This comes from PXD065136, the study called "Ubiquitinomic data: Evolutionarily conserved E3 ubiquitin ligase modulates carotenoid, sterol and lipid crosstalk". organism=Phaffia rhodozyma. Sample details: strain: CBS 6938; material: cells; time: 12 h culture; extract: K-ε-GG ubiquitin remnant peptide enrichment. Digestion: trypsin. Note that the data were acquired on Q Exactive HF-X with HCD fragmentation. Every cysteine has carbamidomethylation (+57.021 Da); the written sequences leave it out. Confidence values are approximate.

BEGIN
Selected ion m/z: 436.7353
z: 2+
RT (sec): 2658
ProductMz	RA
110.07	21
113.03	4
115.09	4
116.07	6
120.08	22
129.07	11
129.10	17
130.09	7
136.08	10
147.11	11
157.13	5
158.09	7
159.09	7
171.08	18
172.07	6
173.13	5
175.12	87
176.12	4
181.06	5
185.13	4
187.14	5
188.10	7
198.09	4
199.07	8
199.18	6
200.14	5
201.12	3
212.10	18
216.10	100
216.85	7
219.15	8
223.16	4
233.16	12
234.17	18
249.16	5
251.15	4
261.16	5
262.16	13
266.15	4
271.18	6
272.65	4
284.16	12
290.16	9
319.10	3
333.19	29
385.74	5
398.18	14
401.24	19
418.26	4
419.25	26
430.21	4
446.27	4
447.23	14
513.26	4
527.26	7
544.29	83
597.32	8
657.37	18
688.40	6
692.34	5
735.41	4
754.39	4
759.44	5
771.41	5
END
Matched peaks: y(1) = 147.11; y(2) = 333.19; y(3) = 447.23; y(4) = 544.29; y(4)++ = 272.65; y(5) = 657.37; y(6) = 771.41; b(2) = 216.10; y(1)-H2O = 129.10; y(1)-NH3 = 130.09; y(3)-NH3 = 430.21; y(4)-NH3 = 527.26; y(6)-NH3 = 754.39; b(2)-H2O = 198.09; b(2)-NH3 = 199.07; a(2) = 188.10; internal PNW = 398.18; W immonium = 159.09
Possible peptides:
1. TNIPNWK [almost certain]
Monoisotopic mass: 871.4552 Da | Share of listed intensity explained: 43% | Precursor neutral mass: 871.456 Da | Residues whose order the peaks leave open: none